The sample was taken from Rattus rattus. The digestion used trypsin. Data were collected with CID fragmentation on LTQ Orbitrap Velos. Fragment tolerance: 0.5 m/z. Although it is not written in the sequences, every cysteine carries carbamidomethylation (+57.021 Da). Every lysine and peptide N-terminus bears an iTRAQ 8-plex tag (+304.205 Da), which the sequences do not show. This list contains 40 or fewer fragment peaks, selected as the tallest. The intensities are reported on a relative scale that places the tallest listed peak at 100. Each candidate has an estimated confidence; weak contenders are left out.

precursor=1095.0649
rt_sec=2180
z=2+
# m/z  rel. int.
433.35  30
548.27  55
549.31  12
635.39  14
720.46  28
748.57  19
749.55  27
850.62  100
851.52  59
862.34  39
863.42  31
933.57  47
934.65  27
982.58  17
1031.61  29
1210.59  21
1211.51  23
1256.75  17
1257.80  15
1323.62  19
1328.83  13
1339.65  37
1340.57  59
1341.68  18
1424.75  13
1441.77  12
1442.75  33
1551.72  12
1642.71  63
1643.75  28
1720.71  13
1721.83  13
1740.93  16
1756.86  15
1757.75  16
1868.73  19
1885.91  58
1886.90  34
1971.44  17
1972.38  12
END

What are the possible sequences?
QDSINAYNEPNSTK
How sure: 99%

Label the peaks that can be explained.
433.35 → b1
548.27 → b2
549.31 → b2 isotope
635.39 → b3
720.46 → a4
748.57 → b4
850.62 → y5
851.52 → y5 isotope
862.34 → b5
933.57 → b6
934.65 → b6 isotope
1210.59 → b8
1256.75 → y8
1257.80 → y8 isotope
1339.65 → b9
1424.75 → y10-NH3
1441.77 → y10
1720.71 → b13-H2O
1756.86 → y13
1757.75 → y13 isotope